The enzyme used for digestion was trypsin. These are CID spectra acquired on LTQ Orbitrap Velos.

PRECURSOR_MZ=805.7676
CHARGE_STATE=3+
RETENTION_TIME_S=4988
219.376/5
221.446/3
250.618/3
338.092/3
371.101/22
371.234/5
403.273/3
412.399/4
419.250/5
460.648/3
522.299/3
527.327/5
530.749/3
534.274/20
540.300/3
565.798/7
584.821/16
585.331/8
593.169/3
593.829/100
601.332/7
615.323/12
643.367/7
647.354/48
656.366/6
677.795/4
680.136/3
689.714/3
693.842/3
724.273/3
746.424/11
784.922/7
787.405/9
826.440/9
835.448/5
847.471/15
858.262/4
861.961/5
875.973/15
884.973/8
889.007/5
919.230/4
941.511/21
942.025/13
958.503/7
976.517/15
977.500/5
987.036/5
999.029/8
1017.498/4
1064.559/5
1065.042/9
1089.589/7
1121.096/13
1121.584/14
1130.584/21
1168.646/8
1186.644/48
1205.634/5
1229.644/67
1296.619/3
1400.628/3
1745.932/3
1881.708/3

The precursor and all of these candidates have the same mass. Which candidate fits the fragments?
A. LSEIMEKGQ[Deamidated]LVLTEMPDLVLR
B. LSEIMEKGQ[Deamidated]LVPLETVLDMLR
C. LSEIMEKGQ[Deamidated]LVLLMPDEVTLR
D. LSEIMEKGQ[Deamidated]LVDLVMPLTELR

Which one? B, LSEIMEKGQ[Deamidated]LVPLETVLDMLR. b and y ions matched to peaks: 11 for A, 23 for B, 11 for C and 11 for D.

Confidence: highly likely
Peak identities: 419.25 is y3, 534.27 is y4, 647.35 is y5, 746.42 is y6, 847.47 is y7, 976.52 is y8, 1089.59 is y9, 1186.64 is y10, 593.83 is y10²⁺, 643.37 is y11²⁺, 987.04 is y17²⁺, 1017.50 is b9, 1130.58 is b10, 565.80 is b10²⁺, 1229.64 is b11, 615.32 is b11²⁺, 784.92 is b14²⁺, 835.45 is b15²⁺, 884.97 is b16²⁺, 941.51 is b17²⁺, 999.03 is b18²⁺, 1064.56 is b19²⁺, 1121.10 is b20²⁺, 958.50 is y8-H2O, 1168.65 is y10-H2O, 584.82 is y10-H2O²⁺, 826.44 is b15-H2O²⁺, 875.97 is b16-H2O²⁺